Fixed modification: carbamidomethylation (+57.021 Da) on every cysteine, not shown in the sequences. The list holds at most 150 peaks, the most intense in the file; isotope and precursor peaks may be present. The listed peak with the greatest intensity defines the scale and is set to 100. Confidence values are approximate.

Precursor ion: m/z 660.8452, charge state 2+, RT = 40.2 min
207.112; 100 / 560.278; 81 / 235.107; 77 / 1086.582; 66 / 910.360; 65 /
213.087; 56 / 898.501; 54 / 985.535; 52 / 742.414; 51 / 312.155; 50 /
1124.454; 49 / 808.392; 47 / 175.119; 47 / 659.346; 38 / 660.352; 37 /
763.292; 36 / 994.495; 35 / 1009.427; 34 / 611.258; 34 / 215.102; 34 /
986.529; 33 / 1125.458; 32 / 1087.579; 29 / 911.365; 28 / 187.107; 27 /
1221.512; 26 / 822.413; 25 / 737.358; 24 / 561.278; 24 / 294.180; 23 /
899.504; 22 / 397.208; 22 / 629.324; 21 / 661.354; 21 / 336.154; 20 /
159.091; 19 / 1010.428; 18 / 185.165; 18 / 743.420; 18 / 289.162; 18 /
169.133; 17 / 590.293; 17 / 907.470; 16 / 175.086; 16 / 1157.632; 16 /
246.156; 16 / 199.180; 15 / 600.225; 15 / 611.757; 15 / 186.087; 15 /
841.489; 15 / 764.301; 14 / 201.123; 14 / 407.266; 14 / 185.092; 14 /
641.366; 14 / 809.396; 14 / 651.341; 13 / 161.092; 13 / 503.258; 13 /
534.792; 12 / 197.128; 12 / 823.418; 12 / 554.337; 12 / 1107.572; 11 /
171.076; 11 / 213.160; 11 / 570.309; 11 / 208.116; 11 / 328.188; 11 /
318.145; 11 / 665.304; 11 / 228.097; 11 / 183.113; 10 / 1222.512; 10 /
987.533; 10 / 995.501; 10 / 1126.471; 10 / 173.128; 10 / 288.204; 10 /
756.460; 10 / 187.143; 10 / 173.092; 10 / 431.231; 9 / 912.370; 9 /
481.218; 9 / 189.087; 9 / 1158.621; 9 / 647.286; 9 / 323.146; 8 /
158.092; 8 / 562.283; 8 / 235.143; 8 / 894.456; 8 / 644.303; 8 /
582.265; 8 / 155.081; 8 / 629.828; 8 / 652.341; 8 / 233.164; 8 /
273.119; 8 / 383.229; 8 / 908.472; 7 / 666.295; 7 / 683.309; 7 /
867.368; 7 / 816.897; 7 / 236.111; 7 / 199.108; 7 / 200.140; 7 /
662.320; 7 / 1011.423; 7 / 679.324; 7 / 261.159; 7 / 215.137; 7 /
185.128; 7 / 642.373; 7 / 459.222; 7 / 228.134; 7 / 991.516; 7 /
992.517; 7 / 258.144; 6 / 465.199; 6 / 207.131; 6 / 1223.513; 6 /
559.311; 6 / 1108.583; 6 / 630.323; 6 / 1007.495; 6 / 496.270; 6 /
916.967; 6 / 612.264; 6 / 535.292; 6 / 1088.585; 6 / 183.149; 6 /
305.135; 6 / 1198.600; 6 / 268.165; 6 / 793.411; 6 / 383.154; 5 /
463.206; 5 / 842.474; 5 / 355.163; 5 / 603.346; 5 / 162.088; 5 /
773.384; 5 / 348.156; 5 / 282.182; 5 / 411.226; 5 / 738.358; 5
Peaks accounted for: 294.180: y_2 +FK; 407.266: y_3 +L; 554.337: y_4 +F; 641.366: y_5 +S; 742.414: y_6 +T; 841.489: y_7 +V; 898.501: y_8 +G; 985.535: y_9 +S; 1086.582: y_10 +T; 1157.632: y_11 +A; 235.107: b_2 +YA; 336.154: b_3 +T; 534.792: y_10-H2O 2+; 570.309: y_11-H2O 2+; 318.145: b_3-H2O; 207.112: a_2; 258.144: internal GVT; 208.116: a_2 13C; 236.111: b_2 13C; 535.292: y_10-H2O 2+ 13C; 642.373: y_5 13C; 743.420: y_6 13C; 899.504: y_8 13C; 986.529: y_9 13C; 987.533: y_9 13C2; 1087.579: y_10 13C; 1088.585: y_10 13C2
Assignment: YATSGVTSFLFK
How sure: almost certain
PTMs: none; Formula: C63H93N13O18; Calculated mass: 1319.6762 Da; Share of listed intensity explained: 28%; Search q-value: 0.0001
Another precursor seems to contribute: DVLSVAFSVDNR [z=2] - 175.119: y_1; 215.102: b_2; 289.162: y_2; 328.188: b_3; 503.258: y_4; 590.293: y_5; 737.358: y_6; 808.392: y_7; 994.495: y_9; 1107.572: y_10

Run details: The sample analysed here came from Nicotiana benthamiana. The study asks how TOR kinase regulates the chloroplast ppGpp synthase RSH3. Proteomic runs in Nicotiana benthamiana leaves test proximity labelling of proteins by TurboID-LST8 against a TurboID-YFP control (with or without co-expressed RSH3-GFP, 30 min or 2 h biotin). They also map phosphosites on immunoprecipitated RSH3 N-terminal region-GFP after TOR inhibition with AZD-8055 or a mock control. Sample details: material: leaf; treatment: biotin labelling; time: 2 h; extract: streptavidin enrichment of biotinylated proteins. Enzyme: trypsin. Instrument: Q Exactive (fragmentation by HCD).